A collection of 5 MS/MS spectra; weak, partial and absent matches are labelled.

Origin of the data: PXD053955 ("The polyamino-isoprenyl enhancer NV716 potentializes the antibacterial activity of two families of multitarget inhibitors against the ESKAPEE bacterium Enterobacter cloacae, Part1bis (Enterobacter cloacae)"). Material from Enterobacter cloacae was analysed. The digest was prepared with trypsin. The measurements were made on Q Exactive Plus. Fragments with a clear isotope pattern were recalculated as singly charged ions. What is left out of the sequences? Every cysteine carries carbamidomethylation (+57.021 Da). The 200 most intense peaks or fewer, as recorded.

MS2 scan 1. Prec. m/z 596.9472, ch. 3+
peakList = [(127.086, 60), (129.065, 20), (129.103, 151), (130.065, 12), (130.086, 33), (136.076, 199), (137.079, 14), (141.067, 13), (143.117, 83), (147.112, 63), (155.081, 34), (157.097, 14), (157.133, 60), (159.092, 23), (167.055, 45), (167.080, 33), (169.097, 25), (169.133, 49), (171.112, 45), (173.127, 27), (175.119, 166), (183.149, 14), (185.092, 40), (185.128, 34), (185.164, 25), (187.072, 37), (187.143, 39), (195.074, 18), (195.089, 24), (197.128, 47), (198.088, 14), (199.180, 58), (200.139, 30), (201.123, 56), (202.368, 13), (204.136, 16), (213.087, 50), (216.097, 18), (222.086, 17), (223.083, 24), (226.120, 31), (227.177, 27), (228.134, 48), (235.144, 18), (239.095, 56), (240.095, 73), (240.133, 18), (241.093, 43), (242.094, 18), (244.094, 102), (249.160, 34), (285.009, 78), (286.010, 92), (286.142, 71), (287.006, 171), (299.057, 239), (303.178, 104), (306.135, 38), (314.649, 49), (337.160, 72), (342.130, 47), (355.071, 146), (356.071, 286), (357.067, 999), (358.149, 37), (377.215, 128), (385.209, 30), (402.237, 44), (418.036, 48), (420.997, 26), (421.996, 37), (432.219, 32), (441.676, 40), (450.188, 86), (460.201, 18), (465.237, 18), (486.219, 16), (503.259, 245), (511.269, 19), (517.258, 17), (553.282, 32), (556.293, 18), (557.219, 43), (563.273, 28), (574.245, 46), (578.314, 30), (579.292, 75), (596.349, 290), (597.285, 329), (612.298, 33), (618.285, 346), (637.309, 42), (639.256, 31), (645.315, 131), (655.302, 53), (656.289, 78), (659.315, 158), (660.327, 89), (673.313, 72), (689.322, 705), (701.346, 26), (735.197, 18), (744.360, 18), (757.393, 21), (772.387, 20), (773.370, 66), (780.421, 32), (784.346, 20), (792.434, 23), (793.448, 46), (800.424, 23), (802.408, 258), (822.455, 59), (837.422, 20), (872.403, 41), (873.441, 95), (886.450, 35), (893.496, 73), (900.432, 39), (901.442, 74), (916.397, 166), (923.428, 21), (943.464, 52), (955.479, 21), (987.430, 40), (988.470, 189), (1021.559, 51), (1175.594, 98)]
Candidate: [Carbamyl]-QCKNVQDAIADAEQR
Estimated probability: 55%
Also possible: QCK[Carbamyl]NVQDAIADAEQR (prob. 35%)
These differ only in where the modification sits.
Matched peaks, taking the likeliest candidate:
175.119,y1
303.178,y2
432.219,y3
503.259,y4
618.285,y5
689.322,y6
802.408,y7
873.441,y8
988.470,y9
460.201,b3
574.245,b4
673.313,b5
337.160,b5++
916.397,b7
987.430,b8
222.086,b3-NH3++
557.219,b4-NH3
655.302,b5-H2O
656.289,b5-NH3
784.346,b6-NH3
450.188,b7-NH3++
645.315,a5

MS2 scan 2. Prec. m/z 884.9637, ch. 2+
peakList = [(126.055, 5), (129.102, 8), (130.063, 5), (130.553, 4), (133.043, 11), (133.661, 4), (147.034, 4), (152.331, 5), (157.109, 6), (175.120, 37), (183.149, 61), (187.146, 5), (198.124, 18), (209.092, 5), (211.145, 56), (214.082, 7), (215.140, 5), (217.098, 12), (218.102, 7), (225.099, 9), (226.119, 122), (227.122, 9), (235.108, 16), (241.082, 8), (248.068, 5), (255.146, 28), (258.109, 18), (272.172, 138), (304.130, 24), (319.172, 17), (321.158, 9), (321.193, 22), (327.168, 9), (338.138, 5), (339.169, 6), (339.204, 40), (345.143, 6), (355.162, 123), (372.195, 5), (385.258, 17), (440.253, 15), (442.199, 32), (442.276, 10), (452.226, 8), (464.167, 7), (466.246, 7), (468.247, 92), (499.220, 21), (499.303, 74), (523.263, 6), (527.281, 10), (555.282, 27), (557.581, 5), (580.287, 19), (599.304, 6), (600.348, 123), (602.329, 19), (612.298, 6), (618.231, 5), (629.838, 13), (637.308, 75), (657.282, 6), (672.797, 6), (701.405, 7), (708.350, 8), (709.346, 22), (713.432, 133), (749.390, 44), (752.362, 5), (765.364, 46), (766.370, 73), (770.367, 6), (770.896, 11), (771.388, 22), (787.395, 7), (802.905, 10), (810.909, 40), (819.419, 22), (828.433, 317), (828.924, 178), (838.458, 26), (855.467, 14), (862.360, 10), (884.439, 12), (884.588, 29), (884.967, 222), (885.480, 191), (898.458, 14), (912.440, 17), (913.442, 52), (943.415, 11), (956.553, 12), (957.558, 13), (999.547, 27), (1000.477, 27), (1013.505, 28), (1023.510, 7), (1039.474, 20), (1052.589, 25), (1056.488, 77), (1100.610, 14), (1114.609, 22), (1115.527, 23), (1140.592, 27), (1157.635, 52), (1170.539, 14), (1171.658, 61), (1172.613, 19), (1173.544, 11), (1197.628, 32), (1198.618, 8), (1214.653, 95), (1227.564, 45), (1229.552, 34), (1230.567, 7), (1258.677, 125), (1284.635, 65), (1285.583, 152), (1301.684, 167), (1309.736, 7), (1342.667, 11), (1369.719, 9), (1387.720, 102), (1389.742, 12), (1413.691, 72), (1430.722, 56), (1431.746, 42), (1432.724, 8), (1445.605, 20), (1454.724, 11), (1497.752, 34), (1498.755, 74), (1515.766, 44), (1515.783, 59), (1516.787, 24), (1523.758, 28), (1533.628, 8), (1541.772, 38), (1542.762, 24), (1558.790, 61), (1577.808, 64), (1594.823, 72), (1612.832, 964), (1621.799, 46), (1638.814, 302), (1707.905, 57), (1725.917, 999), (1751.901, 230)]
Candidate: IPQESGGTK[Carbamyl]DITGGLPR
Estimated probability: 75%
Also possible: none in contention
Matched peaks:
175.120,y1
272.172,y2
385.258,y3
442.276,y4
499.303,y5
600.348,y6
713.432,y7
1100.610,y10
1157.635,y11
1214.653,y12
1301.684,y13
1430.722,y14
1558.790,y15
211.145,b2
339.204,b3
468.247,b4
555.282,b5
612.298,b6
770.367,b8
1056.488,b10
1497.752,b15
749.390,b15++
1594.823,b16
157.109,y1-H2O
255.146,y2-NH3
1140.592,y11-NH3
1197.628,y12-NH3
1413.691,y14-NH3
1541.772,y15-NH3
770.896,y15-H2O++
771.388,y15-NH3++
1638.814,y16-NH3
819.419,y16-H2O++
321.193,b3-H2O
752.362,b8-H2O
1039.474,b10-NH3
183.149,a2
440.253,a4
527.281,a5
884.967,p++
345.143,internal QES
355.162,internal PQE
442.199,internal PQES
499.220,internal PQESG
885.480,p++ isotope
1198.618,y12-NH3 isotope
1431.746,y14 isotope
1542.762,y15-NH3 isotope

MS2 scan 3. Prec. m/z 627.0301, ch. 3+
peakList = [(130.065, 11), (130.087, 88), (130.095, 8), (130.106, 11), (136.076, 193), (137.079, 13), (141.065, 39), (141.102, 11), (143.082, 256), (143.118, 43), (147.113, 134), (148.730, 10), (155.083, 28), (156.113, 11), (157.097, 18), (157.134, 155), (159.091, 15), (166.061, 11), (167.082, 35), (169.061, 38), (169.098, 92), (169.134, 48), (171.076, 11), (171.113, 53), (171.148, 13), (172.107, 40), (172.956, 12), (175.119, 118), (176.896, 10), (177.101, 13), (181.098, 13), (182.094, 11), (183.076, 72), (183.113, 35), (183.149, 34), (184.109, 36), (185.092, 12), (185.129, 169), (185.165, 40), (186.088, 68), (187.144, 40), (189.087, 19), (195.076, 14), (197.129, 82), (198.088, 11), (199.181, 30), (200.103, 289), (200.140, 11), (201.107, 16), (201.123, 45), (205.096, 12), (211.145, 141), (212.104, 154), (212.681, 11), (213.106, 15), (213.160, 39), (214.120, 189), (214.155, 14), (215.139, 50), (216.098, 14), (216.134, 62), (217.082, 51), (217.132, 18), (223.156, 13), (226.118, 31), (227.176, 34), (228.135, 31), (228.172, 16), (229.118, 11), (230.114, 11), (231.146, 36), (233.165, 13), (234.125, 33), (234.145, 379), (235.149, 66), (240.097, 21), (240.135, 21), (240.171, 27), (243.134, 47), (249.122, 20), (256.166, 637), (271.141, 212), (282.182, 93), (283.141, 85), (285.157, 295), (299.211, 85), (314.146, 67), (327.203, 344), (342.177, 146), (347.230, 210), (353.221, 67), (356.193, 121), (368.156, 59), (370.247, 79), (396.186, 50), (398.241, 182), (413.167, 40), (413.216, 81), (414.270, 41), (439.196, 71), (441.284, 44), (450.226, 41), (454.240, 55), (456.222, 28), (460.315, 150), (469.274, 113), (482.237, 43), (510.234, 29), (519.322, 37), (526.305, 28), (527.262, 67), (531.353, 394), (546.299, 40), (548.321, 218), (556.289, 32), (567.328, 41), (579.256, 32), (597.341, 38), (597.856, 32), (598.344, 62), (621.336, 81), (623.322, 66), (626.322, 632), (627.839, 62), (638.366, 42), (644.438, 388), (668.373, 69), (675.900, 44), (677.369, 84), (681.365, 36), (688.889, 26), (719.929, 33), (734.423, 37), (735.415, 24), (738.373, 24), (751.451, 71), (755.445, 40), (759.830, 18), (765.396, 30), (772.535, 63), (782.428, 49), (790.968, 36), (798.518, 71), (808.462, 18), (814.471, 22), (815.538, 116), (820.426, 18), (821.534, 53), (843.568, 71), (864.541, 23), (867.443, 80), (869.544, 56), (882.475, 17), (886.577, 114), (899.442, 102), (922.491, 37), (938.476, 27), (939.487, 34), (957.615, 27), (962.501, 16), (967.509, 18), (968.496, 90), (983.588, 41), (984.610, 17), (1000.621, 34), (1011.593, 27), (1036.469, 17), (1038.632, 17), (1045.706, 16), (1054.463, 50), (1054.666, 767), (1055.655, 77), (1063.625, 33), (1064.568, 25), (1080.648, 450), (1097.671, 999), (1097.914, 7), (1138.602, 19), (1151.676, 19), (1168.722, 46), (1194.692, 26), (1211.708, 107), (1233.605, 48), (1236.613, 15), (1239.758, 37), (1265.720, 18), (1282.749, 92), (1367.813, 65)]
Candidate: no peptide assigned

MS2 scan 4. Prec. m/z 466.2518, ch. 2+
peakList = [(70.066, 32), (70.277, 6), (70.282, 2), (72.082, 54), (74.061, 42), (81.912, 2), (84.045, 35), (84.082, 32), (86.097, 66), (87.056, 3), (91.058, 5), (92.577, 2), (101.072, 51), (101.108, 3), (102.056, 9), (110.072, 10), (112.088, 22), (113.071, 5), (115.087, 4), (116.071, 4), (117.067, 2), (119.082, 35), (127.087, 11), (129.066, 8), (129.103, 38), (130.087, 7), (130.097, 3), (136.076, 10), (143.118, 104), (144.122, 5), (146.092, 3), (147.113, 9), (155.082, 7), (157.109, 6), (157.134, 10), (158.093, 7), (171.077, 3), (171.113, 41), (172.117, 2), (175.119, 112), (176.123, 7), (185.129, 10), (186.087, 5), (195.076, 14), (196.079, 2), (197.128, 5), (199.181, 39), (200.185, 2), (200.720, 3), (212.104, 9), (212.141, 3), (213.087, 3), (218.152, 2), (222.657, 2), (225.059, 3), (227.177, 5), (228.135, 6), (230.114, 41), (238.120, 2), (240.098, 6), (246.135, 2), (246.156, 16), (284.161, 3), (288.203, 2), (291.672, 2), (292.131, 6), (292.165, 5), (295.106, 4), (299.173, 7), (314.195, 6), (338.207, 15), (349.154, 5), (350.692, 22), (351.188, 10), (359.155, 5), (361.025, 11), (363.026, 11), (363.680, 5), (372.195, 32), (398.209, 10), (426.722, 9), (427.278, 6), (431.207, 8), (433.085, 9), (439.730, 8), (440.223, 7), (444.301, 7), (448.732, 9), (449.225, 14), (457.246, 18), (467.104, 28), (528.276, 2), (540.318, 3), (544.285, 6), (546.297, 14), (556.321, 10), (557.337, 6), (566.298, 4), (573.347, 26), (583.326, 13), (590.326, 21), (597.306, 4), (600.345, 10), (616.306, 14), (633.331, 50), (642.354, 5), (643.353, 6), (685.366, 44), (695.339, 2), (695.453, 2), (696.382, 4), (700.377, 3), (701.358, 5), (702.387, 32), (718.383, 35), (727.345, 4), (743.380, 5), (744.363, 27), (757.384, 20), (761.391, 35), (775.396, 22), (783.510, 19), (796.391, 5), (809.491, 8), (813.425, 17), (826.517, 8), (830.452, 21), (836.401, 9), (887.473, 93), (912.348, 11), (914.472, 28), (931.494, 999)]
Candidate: AVQSEK[Carbamyl]AR
Estimated probability: 85%
Also possible: none in contention
Matched peaks:
175.119,y1
246.156,y2
546.297,y4
633.331,y5
761.391,y6
171.113,b2
299.173,b3
757.384,b7
157.109,y1-H2O
158.093,y1-NH3
616.306,y5-NH3
743.380,y6-H2O
744.363,y6-NH3
372.195,y6-H2O++
143.118,a2
457.246,p-H2O++
931.494,p
72.082,imm(V)
84.045,imm(E-H2O)
101.072,imm(Q)
102.056,imm(E)
112.088,imm(R-NH3)
144.122,a2 isotope
172.117,b2 isotope
176.123,y1 isotope

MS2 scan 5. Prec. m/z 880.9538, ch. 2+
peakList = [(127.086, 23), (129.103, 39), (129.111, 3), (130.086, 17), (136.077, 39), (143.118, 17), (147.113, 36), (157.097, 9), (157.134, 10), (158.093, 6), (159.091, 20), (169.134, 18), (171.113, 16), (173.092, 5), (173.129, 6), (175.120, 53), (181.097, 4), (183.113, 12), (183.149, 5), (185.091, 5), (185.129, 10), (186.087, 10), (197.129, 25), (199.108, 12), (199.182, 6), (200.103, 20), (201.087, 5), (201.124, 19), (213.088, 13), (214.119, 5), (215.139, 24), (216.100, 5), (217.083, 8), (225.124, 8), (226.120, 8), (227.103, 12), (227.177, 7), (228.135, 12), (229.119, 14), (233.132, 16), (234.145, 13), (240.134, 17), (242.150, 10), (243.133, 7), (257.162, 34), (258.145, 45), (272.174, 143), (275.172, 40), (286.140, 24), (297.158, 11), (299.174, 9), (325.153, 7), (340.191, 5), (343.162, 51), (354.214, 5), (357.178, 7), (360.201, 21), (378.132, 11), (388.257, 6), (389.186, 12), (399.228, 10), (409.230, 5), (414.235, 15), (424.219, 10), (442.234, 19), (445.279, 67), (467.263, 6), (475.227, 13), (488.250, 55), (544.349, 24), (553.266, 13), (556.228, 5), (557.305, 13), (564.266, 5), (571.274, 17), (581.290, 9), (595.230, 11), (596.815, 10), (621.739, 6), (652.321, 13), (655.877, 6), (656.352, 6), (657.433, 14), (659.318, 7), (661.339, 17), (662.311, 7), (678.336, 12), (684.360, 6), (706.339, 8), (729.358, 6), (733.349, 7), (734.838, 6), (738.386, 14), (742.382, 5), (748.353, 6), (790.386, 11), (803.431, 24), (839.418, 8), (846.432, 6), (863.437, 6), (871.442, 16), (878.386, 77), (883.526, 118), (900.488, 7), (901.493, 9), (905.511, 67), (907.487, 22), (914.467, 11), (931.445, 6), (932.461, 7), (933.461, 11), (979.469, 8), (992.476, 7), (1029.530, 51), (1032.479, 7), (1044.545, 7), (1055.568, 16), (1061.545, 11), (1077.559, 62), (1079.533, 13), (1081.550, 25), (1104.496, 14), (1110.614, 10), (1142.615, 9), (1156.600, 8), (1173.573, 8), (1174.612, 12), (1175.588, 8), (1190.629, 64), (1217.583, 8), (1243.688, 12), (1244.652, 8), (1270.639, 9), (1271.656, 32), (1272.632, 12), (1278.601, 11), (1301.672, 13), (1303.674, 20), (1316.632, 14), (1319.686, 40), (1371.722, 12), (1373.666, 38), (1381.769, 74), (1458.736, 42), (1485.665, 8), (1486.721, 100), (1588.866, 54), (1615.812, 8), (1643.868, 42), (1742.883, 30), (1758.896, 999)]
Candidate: GDLGVEIGDPELVGIQK with a sodium ion in place of a proton (+21.982 Da) (unlocalised)
Estimated probability: 90%
Also possible: none in contention
Matched peaks:
147.113,y1
275.172,y2
388.257,y3
445.279,y4
544.349,y5
657.433,y6
883.526,y8
1077.559,y10
1190.629,y11
1319.686,y12
738.386,y14++
1588.866,y15
286.140,b3
343.162,b4
442.234,b5
571.274,b6
684.360,b7
878.386,b9
1104.496,b11
1217.583,b12
1316.632,b13
1373.666,b14
1486.721,b15
129.103,y1-H2O
130.086,y1-NH3
257.162,y2-H2O
1301.672,y12-H2O
1458.736,y14-NH3
325.153,b4-H2O
424.219,b5-H2O
553.266,b6-H2O
258.145,a3
414.235,a5
299.174,internal GIQ
340.191,internal PEL
399.228,internal LGVE